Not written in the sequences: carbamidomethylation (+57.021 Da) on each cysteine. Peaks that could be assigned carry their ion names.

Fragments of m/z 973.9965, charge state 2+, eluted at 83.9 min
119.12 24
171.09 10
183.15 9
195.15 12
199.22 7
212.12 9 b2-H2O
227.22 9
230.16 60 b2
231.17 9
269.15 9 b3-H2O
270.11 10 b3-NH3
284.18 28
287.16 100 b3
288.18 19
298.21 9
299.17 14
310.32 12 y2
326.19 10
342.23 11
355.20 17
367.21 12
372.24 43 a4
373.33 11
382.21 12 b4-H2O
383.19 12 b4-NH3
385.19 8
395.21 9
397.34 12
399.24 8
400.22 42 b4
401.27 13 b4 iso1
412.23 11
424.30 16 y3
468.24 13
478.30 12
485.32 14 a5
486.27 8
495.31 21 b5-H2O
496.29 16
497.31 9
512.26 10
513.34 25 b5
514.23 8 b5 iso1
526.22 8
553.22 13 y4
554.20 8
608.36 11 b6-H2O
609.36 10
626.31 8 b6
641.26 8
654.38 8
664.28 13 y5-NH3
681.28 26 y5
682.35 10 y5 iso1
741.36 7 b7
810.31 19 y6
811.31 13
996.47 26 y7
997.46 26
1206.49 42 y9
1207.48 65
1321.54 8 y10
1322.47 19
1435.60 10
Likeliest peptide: TQGLLLDPIWEQENYK - 99%
Elemental formula: C89H135N21O28
Species: Salmonella phage
Observed mass: 1945.978 Da
Residues the ladder does not order: T1-Q2, P8-I9, Y15-K16

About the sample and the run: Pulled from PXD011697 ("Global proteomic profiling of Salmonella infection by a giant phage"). The sample was obtained from Salmonella phage SPN3US. Conditions of this sample: material: cells; medium: M9CA medium with glucose. Protein digestion was performed with trypsin. Instrument of acquisition: Orbitrap Fusion Lumos. Fragments were measured at unit resolution, so match them within 0.5 m/z.